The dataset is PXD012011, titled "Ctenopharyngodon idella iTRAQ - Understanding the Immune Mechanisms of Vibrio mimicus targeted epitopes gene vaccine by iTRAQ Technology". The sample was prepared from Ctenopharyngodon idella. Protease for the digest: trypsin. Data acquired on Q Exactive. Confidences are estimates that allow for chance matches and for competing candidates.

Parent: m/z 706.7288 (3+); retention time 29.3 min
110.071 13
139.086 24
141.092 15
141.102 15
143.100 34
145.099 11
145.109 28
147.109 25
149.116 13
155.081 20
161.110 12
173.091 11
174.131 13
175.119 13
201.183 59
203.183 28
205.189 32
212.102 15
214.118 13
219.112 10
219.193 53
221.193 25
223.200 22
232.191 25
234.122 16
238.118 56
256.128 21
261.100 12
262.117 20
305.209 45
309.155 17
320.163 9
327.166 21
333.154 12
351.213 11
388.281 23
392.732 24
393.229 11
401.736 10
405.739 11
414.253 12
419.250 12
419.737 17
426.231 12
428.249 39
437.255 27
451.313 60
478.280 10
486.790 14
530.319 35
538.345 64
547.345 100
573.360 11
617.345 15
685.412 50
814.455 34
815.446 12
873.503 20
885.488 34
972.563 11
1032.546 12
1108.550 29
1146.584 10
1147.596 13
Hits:
  K[iTRAQ8plex]NPGTAVNFAEFSK[iTRAQ8plex]	75%
  [iTRAQ8plex]-KNPGTAVNFAEFSK[iTRAQ8plex]	20%
Same sequence; the site is what is uncertain.
Species: Ctenopharyngodon idella | Precursor neutral mass: 2117.165 Da
Identified fragments, assuming the first: 451.313 -> y1, 538.345 -> y2, 685.412 -> y3, 814.455 -> y4, 885.488 -> y5, 547.345 -> b2, 351.213 -> b4++, 401.736 -> b5++, 873.503 -> b6, 437.255 -> b6++, 972.563 -> b7, 486.790 -> b7++, 617.345 -> b9++, 530.319 -> b2-NH3, 392.732 -> b5-H2O++, 428.249 -> b6-H2O++, 478.280 -> b7-NH3++, 238.118 -> internal PGT-H2O, 256.128 -> internal PGT, 327.166 -> internal PGTA, 333.154 -> internal NFA, 426.231 -> internal PGTAV, 305.209 -> whole tag